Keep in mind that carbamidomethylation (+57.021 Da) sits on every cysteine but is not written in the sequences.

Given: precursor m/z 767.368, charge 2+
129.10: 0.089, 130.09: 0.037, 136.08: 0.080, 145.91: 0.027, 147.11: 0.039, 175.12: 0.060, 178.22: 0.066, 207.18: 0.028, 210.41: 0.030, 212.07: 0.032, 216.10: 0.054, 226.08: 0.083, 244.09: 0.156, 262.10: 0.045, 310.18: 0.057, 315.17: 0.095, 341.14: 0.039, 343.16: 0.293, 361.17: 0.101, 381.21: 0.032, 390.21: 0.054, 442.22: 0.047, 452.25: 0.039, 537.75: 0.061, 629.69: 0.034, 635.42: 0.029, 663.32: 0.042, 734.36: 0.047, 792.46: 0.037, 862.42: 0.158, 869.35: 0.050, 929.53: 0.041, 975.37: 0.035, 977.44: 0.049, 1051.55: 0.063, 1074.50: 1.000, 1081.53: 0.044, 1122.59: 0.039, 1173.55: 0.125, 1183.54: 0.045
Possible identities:
1) SSSVVPDQACISQR - 99%
Chemical formula: C61H104N20O24S
Monoisotopic mass: 1532.7253 Da
Share of listed intensity explained: 67%
Bonds covered: 9 of 13
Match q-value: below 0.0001
Protein's organism: Homo sapiens
Precursor neutral mass: 1532.721 Da
Labelled peaks: [(1074.50, "y9+"), (343.16, "b4-H2O+"), (862.42, "y7+"), (244.09, "b3-H2O+"), (1173.55, "y10+"), (361.17, "b4+"), (537.75, "y9++"), (175.12, "y1+"), (216.10, "int SQ"), (390.21, "y3+"), (977.44, "y8+"), (442.22, "b5-H2O+"), (734.36, "y6+"), (262.10, "b3+"), (663.32, "y5+"), (341.14, "int PDQ")]

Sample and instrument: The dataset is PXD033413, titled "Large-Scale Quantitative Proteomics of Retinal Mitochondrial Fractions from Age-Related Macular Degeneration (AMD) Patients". Sample species: Homo sapiens. Conditions of this sample: material: retinal pigment epithelium, organelle-enriched fraction; clinical group: early AMD (Minnesota Grading System stage 2). Digestion: trypsin. MS instrument: Orbitrap Fusion Lumos.